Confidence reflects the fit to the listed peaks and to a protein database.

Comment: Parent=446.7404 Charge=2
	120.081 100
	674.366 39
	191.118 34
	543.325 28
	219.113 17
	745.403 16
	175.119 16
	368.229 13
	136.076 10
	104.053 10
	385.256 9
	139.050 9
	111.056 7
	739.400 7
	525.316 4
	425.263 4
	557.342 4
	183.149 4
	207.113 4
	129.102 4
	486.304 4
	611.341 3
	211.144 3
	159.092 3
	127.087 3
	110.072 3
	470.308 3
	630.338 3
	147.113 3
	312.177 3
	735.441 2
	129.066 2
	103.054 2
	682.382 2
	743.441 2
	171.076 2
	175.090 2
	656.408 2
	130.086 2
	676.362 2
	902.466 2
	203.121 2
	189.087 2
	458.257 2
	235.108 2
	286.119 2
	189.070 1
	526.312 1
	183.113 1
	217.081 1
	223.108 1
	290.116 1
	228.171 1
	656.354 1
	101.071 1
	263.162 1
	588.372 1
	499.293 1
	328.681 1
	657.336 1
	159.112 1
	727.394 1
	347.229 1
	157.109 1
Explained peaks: y1 +R (175.119), y3 +PI (385.256), y4 +T (486.304), y5 +G (543.325), y6 +M (674.366), y7 +A (745.403), b2 +FA (219.113), y1-H2O (157.109), y3-NH3 (368.229), y5-H2O (525.316), y5-H2O²⁺ (263.162), y6-H2O (656.354), y6-NH3 (657.336), y6-H2O²⁺ (328.681), y7-H2O (727.394), a2 (191.118), internal PI-CO (183.149), internal MG (189.070), internal PI (211.144), internal MGT (290.116), immonium M (104.053), immonium F (120.081)
Call: FAMGTPIR 99%
Mods: none; Elemental formula: C40H65N11O10S; Calculated monoisotopic mass: 891.4637 Da; Error: +2.9 ppm; Share of listed intensity explained: 73%; Bond coverage: 6 of 7; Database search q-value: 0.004; Precursor neutral mass: 891.466 Da; Peptide ends: one end was not made by the enzyme; Residues whose order the peaks leave open: P6-I7

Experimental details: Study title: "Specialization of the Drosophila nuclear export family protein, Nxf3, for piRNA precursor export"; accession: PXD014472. Derived from Drosophila melanogaster. Conditions of this sample: strain: w1118; material: ovary; genotype: wild type (control); time: 3-5 days old; treatment: Nxf3 immunoprecipitation; extract: anti-Nxf3 immunoprecipitate, on-bead trypsin digest. Protein cleavage by trypsin. MS instrument: Q Exactive HF | fragmentation: HCD.